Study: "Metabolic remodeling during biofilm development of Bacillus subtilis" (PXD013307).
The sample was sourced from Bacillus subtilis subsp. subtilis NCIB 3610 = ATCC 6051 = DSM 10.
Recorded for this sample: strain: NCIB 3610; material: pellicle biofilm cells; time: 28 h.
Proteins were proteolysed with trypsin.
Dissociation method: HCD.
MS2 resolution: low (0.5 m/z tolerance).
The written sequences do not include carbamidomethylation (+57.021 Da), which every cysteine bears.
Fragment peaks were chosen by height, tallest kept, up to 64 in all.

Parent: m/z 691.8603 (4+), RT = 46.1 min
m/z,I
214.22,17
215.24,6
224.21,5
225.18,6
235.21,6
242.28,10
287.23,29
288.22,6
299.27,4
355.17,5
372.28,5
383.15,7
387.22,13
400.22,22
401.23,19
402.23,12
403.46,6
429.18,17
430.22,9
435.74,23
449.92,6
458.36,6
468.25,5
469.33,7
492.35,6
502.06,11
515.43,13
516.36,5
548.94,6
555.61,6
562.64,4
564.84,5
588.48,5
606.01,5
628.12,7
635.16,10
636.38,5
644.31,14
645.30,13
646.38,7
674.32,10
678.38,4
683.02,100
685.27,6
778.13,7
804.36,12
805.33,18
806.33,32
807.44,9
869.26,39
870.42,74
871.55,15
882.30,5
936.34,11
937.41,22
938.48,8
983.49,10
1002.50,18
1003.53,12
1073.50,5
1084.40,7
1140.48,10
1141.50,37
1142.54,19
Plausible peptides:
1. MPAHLLDHNPELWHAPVGAYLVQR (0.90)
Modified residues: none
Elemental formula: C127H190N36O32S
Monoisotopic mass: 2763.4068 Da
Mass error: +1.9 ppm
Matched intensity: 13%
Protein: Bis(5'-nucleosyl)-tetraphosphatase, symmetrical (yqeK, P54456)
Protein's organism: Bacillus subtilis
Precursor neutral mass: 2763.412 Da
Annotated peaks: 458.36 = b(8)++ | 502.06 = y(9)++ | 515.43 = y(4) or b(9)++ | 606.01 = y(11)++ | 678.38 = y(5) | 806.33 = y(7) | 807.44 = y(7) 13C | 1002.50 = y(9) | 1003.53 = y(9) 13C | 1073.50 = y(10)